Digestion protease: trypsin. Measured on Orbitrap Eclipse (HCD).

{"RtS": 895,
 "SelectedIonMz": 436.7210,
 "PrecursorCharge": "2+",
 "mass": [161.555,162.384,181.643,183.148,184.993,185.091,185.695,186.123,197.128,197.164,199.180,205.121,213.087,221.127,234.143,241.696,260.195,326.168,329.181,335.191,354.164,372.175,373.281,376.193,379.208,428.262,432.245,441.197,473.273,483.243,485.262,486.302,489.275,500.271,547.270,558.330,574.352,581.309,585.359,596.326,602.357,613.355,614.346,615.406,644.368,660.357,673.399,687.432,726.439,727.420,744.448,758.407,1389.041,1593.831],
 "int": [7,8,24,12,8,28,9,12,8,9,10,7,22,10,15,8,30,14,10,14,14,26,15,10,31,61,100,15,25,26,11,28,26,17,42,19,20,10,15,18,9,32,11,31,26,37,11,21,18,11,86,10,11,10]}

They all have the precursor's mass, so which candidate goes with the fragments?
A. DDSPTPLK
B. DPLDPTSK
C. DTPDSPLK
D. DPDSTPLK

B, sequence DPLDPTSK. Looking at matched b and y ions, we get 2 for A, 9 for B, 2 for C and 4 for D.

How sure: very strong, 99%
Ions assigned: {"432.245": "y4", "547.270": "y5", "660.357": "y6", "379.208": "y7^2", "185.091": "a2", "213.087": "b2", "234.143": "y2", "441.197": "b4", "335.191": "y3", "326.168": "b3"}